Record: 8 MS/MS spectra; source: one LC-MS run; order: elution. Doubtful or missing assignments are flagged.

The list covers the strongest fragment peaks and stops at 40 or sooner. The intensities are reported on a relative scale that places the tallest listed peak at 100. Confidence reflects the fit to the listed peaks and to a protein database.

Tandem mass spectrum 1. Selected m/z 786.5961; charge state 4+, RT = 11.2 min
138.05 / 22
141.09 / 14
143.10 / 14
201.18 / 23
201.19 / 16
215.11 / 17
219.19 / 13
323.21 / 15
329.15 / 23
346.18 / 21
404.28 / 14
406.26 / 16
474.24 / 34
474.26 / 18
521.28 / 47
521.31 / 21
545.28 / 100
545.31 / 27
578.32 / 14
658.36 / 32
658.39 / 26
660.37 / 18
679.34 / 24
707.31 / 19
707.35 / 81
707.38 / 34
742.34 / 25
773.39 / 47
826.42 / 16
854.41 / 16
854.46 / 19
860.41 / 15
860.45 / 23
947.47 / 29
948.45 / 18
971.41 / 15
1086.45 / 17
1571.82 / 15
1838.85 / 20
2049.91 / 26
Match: (+304.21)-TDGEFQDNNLREN(+0.98)NDESSDIAQNRG
Posterior probability: 0.30
Not ruled out: (+304.21)-TDGEFQDNNLRENNDESSDIAQNRG as its M+1 isotope - 0.20; (+304.21)-TDGEFQDN(+0.98)NLRENNDESSDIAQNRG - 0.15; (+304.21)-TDGEFQDNNLRENN(+0.98)DESSDIAQNRG - 0.10
Annotation, assuming the first:
138.05 / 22 (?)
141.09 / 14 (?)
143.10 / 14 (?)
201.18 / 23 (?)
201.19 / 16 (?)
215.11 / 17 (y2-NH3)
219.19 / 13 (?)
323.21 / 15 (?)
329.15 / 23 (y3-NH3)
346.18 / 21 (y3)
404.28 / 14 (?)
406.26 / 16 (b1)
474.24 / 34 (y4)
474.26 / 18 (?)
521.28 / 47 (b2)
521.31 / 21 (?)
545.28 / 100 (y5)
545.31 / 27 (?)
578.32 / 14 (b3)
658.36 / 32 (y6)
658.39 / 26 (?)
660.37 / 18 (?)
679.34 / 24 (?)
707.31 / 19 (?)
707.35 / 81 (b4)
707.38 / 34 (?)
742.34 / 25 (?)
773.39 / 47 (y7)
826.42 / 16 (a5)
854.41 / 16 (b5)
854.46 / 19 (?)
860.41 / 15 (y8)
860.45 / 23 (?)
947.47 / 29 (y9)
948.45 / 18 (?)
971.41 / 15 (?)
1086.45 / 17 (?)
1571.82 / 15 (?)
1838.85 / 20 (b13)
2049.91 / 26 (b15-H2O)

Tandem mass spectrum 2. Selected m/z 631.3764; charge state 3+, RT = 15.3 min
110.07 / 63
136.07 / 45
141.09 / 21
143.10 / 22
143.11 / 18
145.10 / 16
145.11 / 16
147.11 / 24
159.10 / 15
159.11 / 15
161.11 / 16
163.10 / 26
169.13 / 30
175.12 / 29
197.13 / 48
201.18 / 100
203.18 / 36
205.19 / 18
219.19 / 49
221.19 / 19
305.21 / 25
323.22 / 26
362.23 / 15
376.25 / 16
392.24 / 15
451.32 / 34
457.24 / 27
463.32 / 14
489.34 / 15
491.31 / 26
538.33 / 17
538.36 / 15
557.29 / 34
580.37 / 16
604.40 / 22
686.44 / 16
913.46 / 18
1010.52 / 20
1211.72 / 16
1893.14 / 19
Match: (+304.21)-SVLVSNGVLHEK(+304.21) as its M+2 isotope
Posterior probability: 0.30
Not ruled out: (+304.21)-SVLVSN(+0.98)GVLHEK(+304.21) as its M+1 isotope - 0.20; (+304.21)-AIRVTHARC(+57.02)AK(+304.21) as its M+1 isotope - 0.05
Annotation, assuming the first:
110.07 / 63 (H immonium)
136.07 / 45 (?)
141.09 / 21 (?)
143.10 / 22 (?)
143.11 / 18 (?)
145.10 / 16 (?)
145.11 / 16 (?)
147.11 / 24 (?)
159.10 / 15 (?)
159.11 / 15 (?)
161.11 / 16 (?)
163.10 / 26 (?)
169.13 / 30 (?)
175.12 / 29 (?)
197.13 / 48 (?)
201.18 / 100 (?)
203.18 / 36 (?)
205.19 / 18 (?)
219.19 / 49 (?)
221.19 / 19 (?)
305.21 / 25 (?)
323.22 / 26 (?)
362.23 / 15 (?)
376.25 / 16 (?)
392.24 / 15 (b1)
451.32 / 34 (y1)
457.24 / 27 (?)
463.32 / 14 (a2)
489.34 / 15 (?)
491.31 / 26 (b2)
538.33 / 17 (?)
538.36 / 15 (?)
557.29 / 34 (?)
580.37 / 16 (y2)
604.40 / 22 (b3)
686.44 / 16 (?)
913.46 / 18 (?)
1010.52 / 20 (?)
1211.72 / 16 (?)
1893.14 / 19 (?)

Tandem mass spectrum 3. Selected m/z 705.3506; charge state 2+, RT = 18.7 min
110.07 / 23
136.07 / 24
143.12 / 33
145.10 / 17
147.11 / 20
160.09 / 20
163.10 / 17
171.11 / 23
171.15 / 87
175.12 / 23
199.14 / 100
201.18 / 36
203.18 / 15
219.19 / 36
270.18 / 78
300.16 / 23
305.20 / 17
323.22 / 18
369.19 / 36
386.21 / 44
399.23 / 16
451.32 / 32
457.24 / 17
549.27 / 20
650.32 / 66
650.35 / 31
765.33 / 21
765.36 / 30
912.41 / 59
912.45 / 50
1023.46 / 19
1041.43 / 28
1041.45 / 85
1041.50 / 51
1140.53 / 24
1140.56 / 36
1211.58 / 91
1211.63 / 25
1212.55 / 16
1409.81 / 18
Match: VVAVEFDTYPNR
Posterior probability: 0.99
Not ruled out: -
Monoisotopic mass: 1408.6987 Da
Cleavages seen: 9 of 11
Annotation:
110.07 / 23 (?)
136.07 / 24 (Y immonium)
143.12 / 33 (?)
145.10 / 17 (?)
147.11 / 20 (?)
160.09 / 20 (?)
163.10 / 17 (?)
171.11 / 23 (?)
171.15 / 87 (a2)
175.12 / 23 (y1)
199.14 / 100 (b2)
201.18 / 36 (?)
203.18 / 15 (?)
219.19 / 36 (?)
270.18 / 78 (b3)
300.16 / 23 (?)
305.20 / 17 (?)
323.22 / 18 (?)
369.19 / 36 (y3-NH3)
386.21 / 44 (y3)
399.23 / 16 (?)
451.32 / 32 (?)
457.24 / 17 (?)
549.27 / 20 (y4)
650.32 / 66 (y5)
650.35 / 31 (?)
765.33 / 21 (?)
765.36 / 30 (y6)
912.41 / 59 (y7)
912.45 / 50 (?)
1023.46 / 19 (y8-H2O)
1041.43 / 28 (?)
1041.45 / 85 (y8)
1041.50 / 51 (?)
1140.53 / 24 (y9)
1140.56 / 36 (?)
1211.58 / 91 (y10)
1211.63 / 25 (?)
1212.55 / 16 (?)
1409.81 / 18 (?)

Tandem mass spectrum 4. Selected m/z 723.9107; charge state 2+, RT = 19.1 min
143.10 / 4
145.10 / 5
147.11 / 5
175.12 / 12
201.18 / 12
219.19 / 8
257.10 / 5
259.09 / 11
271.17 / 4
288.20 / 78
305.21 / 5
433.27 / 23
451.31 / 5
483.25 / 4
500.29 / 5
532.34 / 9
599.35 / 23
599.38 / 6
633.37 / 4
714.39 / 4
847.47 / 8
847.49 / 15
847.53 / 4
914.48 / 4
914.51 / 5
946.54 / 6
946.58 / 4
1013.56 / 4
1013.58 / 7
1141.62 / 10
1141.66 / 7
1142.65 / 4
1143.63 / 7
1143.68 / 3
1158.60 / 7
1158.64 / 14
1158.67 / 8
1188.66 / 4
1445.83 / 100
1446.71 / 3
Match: (+304.21)-QVTVDVPDIR as its M+1 isotope
Posterior probability: 0.99
Not ruled out: -
Monoisotopic mass: 1444.8192 Da
Cleavages seen: 7 of 9
Annotation:
143.10 / 4 (?)
145.10 / 5 (?)
147.11 / 5 (?)
175.12 / 12 (y1)
201.18 / 12 (?)
219.19 / 8 (?)
257.10 / 5 (?)
259.09 / 11 (?)
271.17 / 4 (y2-NH3)
288.20 / 78 (y2)
305.21 / 5 (whole tag)
433.27 / 23 (b1)
451.31 / 5 (?)
483.25 / 4 (y4-NH3)
500.29 / 5 (y4)
532.34 / 9 (b2)
599.35 / 23 (y5)
599.38 / 6 (?)
633.37 / 4 (b3)
714.39 / 4 (?)
847.47 / 8 (?)
847.49 / 15 (b5)
847.53 / 4 (?)
914.48 / 4 (?)
914.51 / 5 (y8)
946.54 / 6 (b6)
946.58 / 4 (?)
1013.56 / 4 (y9)
1013.58 / 7 (?)
1141.62 / 10 (b8-NH3)
1141.66 / 7 (?)
1142.65 / 4 (?)
1143.63 / 7 (?)
1143.68 / 3 (?)
1158.60 / 7 (?)
1158.64 / 14 (b8)
1158.67 / 8 (?)
1188.66 / 4 (?)
1445.83 / 100 (parent)
1446.71 / 3 (?)

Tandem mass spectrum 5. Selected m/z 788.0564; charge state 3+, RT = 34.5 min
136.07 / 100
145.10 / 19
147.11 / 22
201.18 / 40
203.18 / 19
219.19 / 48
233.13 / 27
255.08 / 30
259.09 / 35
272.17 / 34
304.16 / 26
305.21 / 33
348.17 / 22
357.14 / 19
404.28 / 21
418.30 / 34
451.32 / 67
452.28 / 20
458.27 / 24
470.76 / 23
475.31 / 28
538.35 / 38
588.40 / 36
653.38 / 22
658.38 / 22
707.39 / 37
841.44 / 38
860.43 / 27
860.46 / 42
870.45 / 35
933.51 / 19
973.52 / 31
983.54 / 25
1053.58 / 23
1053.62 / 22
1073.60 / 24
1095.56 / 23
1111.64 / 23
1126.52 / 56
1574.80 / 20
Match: (+304.21)-FDGGSDDAGYVLSDSISVPR as its M+1 isotope
Posterior probability: 0.75
Not ruled out: -
Annotation:
136.07 / 100 (Y immonium)
145.10 / 19 (?)
147.11 / 22 (?)
201.18 / 40 (?)
203.18 / 19 (?)
219.19 / 48 (?)
233.13 / 27 (?)
255.08 / 30 (?)
259.09 / 35 (?)
272.17 / 34 (y2)
304.16 / 26 (?)
305.21 / 33 (whole tag)
348.17 / 22 (?)
357.14 / 19 (?)
404.28 / 21 (?)
418.30 / 34 (?)
451.32 / 67 (?)
452.28 / 20 (b1)
458.27 / 24 (y4)
470.76 / 23 (?)
475.31 / 28 (?)
538.35 / 38 (?)
588.40 / 36 (?)
653.38 / 22 (?)
658.38 / 22 (y6)
707.39 / 37 (?)
841.44 / 38 (?)
860.43 / 27 (?)
860.46 / 42 (y8)
870.45 / 35 (?)
933.51 / 19 (?)
973.52 / 31 (y9)
983.54 / 25 (?)
1053.58 / 23 (?)
1053.62 / 22 (?)
1073.60 / 24 (?)
1095.56 / 23 (?)
1111.64 / 23 (?)
1126.52 / 56 (b9)
1574.80 / 20 (?)

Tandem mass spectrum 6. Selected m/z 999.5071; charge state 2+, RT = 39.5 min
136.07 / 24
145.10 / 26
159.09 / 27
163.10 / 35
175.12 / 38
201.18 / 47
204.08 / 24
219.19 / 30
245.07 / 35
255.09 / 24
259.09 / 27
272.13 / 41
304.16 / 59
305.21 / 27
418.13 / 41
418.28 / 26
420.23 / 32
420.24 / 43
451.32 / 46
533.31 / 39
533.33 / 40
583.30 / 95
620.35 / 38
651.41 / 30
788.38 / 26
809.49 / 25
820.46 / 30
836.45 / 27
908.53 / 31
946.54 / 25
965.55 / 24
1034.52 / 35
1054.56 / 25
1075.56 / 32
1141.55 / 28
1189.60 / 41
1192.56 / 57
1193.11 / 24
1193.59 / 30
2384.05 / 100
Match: (+304.21)-DLYINSAVQ(+0.98)VDVSGGR
Posterior probability: 0.25
Not ruled out: (+304.21)-DLYIN(+0.98)SAVQVDVSGGR - 0.10
Annotation, assuming the first:
136.07 / 24 (Y immonium)
145.10 / 26 (?)
159.09 / 27 (?)
163.10 / 35 (?)
175.12 / 38 (y1)
201.18 / 47 (?)
204.08 / 24 (?)
219.19 / 30 (?)
245.07 / 35 (?)
255.09 / 24 (?)
259.09 / 27 (?)
272.13 / 41 (y3-NH3)
304.16 / 59 (?)
305.21 / 27 (?)
418.13 / 41 (?)
418.28 / 26 (?)
420.23 / 32 (?)
420.24 / 43 (b1)
451.32 / 46 (?)
533.31 / 39 (?)
533.33 / 40 (b2)
583.30 / 95 (?)
620.35 / 38 (?)
651.41 / 30 (?)
788.38 / 26 (?)
809.49 / 25 (?)
820.46 / 30 (?)
836.45 / 27 (?)
908.53 / 31 (?)
946.54 / 25 (?)
965.55 / 24 (?)
1034.52 / 35 (?)
1054.56 / 25 (?)
1075.56 / 32 (?)
1141.55 / 28 (?)
1189.60 / 41 (y12)
1192.56 / 57 (?)
1193.11 / 24 (?)
1193.59 / 30 (?)
2384.05 / 100 (?)

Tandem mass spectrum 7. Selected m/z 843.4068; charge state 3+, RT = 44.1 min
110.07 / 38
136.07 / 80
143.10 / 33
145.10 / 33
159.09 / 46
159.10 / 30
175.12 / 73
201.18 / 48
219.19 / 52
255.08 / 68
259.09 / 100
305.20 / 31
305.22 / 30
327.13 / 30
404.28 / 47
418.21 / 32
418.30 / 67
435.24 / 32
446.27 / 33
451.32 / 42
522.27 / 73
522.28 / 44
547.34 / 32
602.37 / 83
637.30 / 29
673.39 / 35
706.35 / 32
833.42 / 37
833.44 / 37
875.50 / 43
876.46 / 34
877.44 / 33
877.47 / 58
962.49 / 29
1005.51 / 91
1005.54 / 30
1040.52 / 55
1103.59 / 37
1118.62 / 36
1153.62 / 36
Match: (+304.21)-SAENLGELLMGDQIDN(+0.98)SPYR as its M+1 isotope
Posterior probability: 0.50
Not ruled out: -
Annotation:
110.07 / 38 (?)
136.07 / 80 (Y immonium)
143.10 / 33 (?)
145.10 / 33 (?)
159.09 / 46 (?)
159.10 / 30 (?)
175.12 / 73 (y1)
201.18 / 48 (?)
219.19 / 52 (?)
255.08 / 68 (?)
259.09 / 100 (?)
305.20 / 31 (?)
305.22 / 30 (?)
327.13 / 30 (?)
404.28 / 47 (?)
418.21 / 32 (y3-NH3)
418.30 / 67 (?)
435.24 / 32 (y3)
446.27 / 33 (?)
451.32 / 42 (?)
522.27 / 73 (y4)
522.28 / 44 (?)
547.34 / 32 (?)
602.37 / 83 (?)
637.30 / 29 (y5)
673.39 / 35 (?)
706.35 / 32 (?)
833.42 / 37 (?)
833.44 / 37 (?)
875.50 / 43 (?)
876.46 / 34 (b6)
877.44 / 33 (?)
877.47 / 58 (b6 iso1)
962.49 / 29 (?)
1005.51 / 91 (b7)
1005.54 / 30 (?)
1040.52 / 55 (?)
1103.59 / 37 (?)
1118.62 / 36 (b8)
1153.62 / 36 (?)

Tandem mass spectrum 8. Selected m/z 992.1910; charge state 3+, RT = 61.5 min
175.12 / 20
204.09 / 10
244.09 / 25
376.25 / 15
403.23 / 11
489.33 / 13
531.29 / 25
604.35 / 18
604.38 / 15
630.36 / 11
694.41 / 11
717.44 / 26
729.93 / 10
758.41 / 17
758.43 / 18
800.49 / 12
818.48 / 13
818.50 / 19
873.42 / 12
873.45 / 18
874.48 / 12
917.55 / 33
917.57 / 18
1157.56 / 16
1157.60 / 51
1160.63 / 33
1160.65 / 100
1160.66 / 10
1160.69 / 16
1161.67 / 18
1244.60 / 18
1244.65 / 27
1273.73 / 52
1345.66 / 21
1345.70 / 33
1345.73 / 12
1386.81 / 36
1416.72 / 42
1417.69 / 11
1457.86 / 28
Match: (+304.21)-AIDITVNELLAVATSGQ(+0.98)VDQVQLDR as its M+1 isotope
Posterior probability: 0.90
Not ruled out: -
Monoisotopic mass: 2972.5973 Da
Cleavages seen: 17 of 24
Protein's organism: Arachis hypogaea
Annotation:
175.12 / 20 (y1)
204.09 / 10 (?)
244.09 / 25 (internal NE)
376.25 / 15 (b1)
403.23 / 11 (y3)
489.33 / 13 (b2)
531.29 / 25 (y4)
604.35 / 18 (b3)
604.38 / 15 (?)
630.36 / 11 (y5)
694.41 / 11 (?)
717.44 / 26 (b4)
729.93 / 10 (?)
758.41 / 17 (y6)
758.43 / 18 (?)
800.49 / 12 (b5-H2O)
818.48 / 13 (?)
818.50 / 19 (b5)
873.42 / 12 (?)
873.45 / 18 (y7)
874.48 / 12 (?)
917.55 / 33 (?)
917.57 / 18 (b6)
1157.56 / 16 (?)
1157.60 / 51 (?)
1160.63 / 33 (?)
1160.65 / 100 (b8)
1160.66 / 10 (?)
1160.69 / 16 (?)
1161.67 / 18 (?)
1244.60 / 18 (?)
1244.65 / 27 (?)
1273.73 / 52 (b9)
1345.66 / 21 (?)
1345.70 / 33 (?)
1345.73 / 12 (?)
1386.81 / 36 (b10)
1416.72 / 42 (?)
1417.69 / 11 (y13)
1457.86 / 28 (b11)

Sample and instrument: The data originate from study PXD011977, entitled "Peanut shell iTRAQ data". Sample species: Arachis hypogaea. Protein cleavage by trypsin. The peptides were measured on TripleTOF 5600.